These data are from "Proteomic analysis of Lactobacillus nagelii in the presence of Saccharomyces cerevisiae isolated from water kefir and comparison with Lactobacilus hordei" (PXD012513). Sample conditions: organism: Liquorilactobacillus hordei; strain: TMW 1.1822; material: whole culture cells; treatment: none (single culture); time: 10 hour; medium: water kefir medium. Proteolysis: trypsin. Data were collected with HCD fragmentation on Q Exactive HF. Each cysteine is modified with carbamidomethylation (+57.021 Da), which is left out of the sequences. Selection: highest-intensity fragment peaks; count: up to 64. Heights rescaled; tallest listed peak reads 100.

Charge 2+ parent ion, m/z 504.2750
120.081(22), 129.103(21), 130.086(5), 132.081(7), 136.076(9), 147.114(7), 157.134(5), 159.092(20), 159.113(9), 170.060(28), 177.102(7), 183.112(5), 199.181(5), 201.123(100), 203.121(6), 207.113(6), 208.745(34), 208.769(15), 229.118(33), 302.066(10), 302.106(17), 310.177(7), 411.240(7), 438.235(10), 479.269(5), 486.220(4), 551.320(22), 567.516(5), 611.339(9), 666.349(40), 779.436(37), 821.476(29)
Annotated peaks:
129.10 → y1-H2O
130.09 → y1-NH3
136.08 → imm(Y)
147.11 → y1
201.12 → a2
229.12 → b2
310.18 → y2
438.24 → y4
551.32 → y5
666.35 → y6
779.44 → y7
Matches:
1) DLIDIGAYK (high, 99%)
PTMs: none | Calculated monoisotopic mass: 1006.5335 Da | Precursor error: +1.9 ppm | Bonds covered: 6 of 8 | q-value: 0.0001 | Protein: Flagellum-specific ATP synthase (fliI, A0A0A7RHL4) | Precursor neutral mass: 1006.535 Da